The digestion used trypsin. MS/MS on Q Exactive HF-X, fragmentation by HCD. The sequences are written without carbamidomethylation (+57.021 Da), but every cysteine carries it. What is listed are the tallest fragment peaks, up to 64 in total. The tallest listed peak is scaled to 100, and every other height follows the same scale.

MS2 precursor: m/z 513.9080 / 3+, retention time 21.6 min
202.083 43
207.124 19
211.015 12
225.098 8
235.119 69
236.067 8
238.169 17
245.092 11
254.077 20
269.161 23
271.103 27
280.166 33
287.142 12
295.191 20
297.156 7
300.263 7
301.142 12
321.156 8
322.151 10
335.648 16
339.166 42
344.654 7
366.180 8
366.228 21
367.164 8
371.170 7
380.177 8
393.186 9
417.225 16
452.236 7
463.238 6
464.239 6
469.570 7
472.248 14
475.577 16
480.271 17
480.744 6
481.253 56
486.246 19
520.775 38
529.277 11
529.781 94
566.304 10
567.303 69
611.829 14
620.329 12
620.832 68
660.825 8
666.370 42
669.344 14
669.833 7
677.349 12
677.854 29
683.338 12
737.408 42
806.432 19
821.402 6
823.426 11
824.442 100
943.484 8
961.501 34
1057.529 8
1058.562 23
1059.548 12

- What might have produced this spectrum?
  1. SNS(+79.97)LPHSAVSNAGSK(+4.03) | 0.99

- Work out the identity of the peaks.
  238.169 [y2] | 295.191 [y3] | 366.228 [y4] | 480.271 [y5] | 567.303 [y6] | 666.370 [y7] | 737.408 [y8] | 824.442 [y9] | 961.501 [y10] | 481.253 [y10(2+)] | 1058.562 [y11] | 529.781 [y11(2+)] | 202.083 [b2] | 806.432 [y9-18] | 943.484 [y10-18] | 472.248 [y10-18(2+)] | 520.775 [y11-18(2+)] | 620.832 [y13-98(2+)] | 677.854 [y14-98(2+)] | 271.103 [b3-98] | 207.124 [internal PH-28] | 225.098 [internal HS] | 235.119 [internal PH] | 322.151 [internal PHS] | 393.186 [internal PHSA]

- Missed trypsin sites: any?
  None.

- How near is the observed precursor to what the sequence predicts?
  The theoretical value, m/z 513.9082, yields a relative error of -0.4 ppm.